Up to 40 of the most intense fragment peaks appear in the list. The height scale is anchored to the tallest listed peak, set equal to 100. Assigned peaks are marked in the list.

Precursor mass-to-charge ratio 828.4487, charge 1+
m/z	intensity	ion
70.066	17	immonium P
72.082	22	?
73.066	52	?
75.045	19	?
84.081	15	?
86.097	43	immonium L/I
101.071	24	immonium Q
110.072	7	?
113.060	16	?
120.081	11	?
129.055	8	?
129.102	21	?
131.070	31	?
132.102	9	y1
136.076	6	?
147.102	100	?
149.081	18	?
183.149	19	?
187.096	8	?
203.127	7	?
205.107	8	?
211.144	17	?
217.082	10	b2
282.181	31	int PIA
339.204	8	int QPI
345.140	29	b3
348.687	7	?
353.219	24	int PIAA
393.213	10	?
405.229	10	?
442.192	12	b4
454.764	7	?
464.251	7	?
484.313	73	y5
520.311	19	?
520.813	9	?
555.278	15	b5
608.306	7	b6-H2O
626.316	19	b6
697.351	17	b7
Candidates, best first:
  SEQPIAAL (firm, 99%)
Elemental formula: C36H61N9O13; Calculated mass: 827.4389 Da; Mass error: +3.1 ppm; Intensity explained: 42%; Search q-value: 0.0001; From protein: Serine--tRNA ligase, cytoplasmic (SARS1, P49591); Location: 272-279; Protein's organism: Homo sapiens; Neutral mass: 827.441 Da

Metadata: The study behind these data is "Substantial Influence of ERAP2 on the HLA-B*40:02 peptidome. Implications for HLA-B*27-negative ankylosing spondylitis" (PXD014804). organism=Homo sapiens. Recorded for this sample: strain: HMy2.C1R transfected with HLA-B*40:02; material: B lymphoblastoid cells; extract: HLA class I-bound peptides (W6/32 immunoaffinity, acid elution). Was there a digestion step? No, the peptides were measured without protease treatment. Precursors were fragmented using HCD; instrument: Q Exactive.